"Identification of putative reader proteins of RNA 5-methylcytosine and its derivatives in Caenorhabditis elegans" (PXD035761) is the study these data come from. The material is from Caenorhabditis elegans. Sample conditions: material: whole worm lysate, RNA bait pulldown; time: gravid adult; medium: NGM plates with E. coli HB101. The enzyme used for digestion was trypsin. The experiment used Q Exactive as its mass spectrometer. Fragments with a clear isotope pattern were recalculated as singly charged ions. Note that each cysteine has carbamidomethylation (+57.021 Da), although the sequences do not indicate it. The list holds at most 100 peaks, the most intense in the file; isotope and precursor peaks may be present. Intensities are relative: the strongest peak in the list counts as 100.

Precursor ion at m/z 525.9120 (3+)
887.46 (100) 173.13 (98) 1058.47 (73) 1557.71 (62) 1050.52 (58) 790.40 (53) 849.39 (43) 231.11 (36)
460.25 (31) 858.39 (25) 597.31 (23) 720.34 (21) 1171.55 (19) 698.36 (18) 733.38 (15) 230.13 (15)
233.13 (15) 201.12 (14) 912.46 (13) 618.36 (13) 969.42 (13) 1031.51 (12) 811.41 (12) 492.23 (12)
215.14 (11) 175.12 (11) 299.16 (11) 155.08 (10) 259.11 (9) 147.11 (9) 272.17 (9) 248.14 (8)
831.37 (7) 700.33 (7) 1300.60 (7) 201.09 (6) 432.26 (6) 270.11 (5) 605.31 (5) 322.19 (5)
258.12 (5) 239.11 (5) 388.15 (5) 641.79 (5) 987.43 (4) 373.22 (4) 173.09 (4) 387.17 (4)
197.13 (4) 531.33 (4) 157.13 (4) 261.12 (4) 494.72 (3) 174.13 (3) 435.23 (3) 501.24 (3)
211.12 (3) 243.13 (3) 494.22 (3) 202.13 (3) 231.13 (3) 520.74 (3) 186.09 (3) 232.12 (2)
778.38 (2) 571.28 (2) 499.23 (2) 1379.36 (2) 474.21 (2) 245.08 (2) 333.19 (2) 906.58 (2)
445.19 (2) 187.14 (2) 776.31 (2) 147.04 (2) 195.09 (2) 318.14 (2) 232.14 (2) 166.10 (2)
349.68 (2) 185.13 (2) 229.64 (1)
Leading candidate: QFEIAECTHSTPR
Probability: 99%
Modified residues: only the fixed ones
Chemical formula: C66H102N20O23S
Calculated mass: 1574.7147 Da
Intensity explained: 29%
Bond coverage: 11 of 12
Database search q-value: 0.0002
Protein match: rRNA-processing protein UTP23 homolog (C34E10.10, Q95QS4)
Protein positions: 85-97
Residues whose order the peaks leave open: Q1-F2
Ion assignments: 175.12 (y1+); 272.17 (y2+); 373.22 (y3+); 460.25 (y4+); 597.31 (y5+); 299.16 (y5++); 698.36 (y6+); 349.68 (y6++); 858.39 (y7+); 987.43 (y8+); 494.22 (y8++); 1058.47 (y9+); 1171.55 (y10+); 1300.60 (y11+); 969.42 (y8-H2O+); 520.74 (y9-H2O++); 641.79 (y11-H2O++); 258.12 (b2-H2O+); 259.11 (b2-NH3+); 387.17 (b3-H2O+); 388.15 (b3-NH3+); 501.24 (b4-NH3+); 571.28 (b5-H2O+); 700.33 (b6-H2O+); 248.14 (a2+); 494.72 (y8++ M+1)